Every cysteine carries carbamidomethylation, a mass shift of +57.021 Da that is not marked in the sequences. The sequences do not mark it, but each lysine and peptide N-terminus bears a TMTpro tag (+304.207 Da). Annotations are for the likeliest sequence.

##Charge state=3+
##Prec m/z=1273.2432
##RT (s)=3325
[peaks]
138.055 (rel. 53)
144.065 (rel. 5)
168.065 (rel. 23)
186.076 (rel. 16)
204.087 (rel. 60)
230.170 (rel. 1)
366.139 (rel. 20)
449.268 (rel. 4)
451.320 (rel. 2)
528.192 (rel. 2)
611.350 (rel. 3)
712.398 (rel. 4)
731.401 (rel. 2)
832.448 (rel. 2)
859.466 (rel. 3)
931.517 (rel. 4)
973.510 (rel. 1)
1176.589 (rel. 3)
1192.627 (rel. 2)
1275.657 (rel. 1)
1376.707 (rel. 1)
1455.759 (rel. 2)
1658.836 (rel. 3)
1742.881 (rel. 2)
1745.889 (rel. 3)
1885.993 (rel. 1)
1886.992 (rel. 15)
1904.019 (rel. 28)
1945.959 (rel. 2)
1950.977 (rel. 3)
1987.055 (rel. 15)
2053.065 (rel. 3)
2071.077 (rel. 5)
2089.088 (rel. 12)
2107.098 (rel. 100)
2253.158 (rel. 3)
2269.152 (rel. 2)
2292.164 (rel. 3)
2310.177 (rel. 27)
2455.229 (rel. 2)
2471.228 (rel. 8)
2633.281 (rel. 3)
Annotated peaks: 2107.098 [Y1]; 204.087 [HexNAc]; 138.055 [HexNAc fragment]; 1904.019 [Y0]; 2310.177 [Y2]; 168.065 [HexNAc-2H2O]; 366.139 [HexHexNAc]; 186.076 [HexNAc-H2O]; 144.065 [HexNAc fragment]; 449.268 [b2]; 712.398 [y3]; 931.517 [b7]; 611.350 [y2]; 859.466 [y4]; 731.401 [b5]; 451.320 [y1]; 528.192 [Hex2HexNAc]; 832.448 [b6]; 1455.759 [y10]; 1192.627 [b9]; 973.510 [y5]; 1275.657 [b10-H2O]
Possible identities:
#1 GSPGQTVNFTCK with an N-glycan of about 1914 Da, composition not settled (90%)
Measured neutral mass: 3816.708 Da

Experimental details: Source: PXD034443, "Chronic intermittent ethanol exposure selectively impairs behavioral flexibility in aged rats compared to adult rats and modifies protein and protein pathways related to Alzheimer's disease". Taxon: Rattus norvegicus. Sample details: material: hippocampus; time: young adult (8 weeks old at start); tmt mix: ethanol gavage and water gavage rats; fraction: 4. Protein digestion was performed with trypsin. Instrument: Q Exactive HF.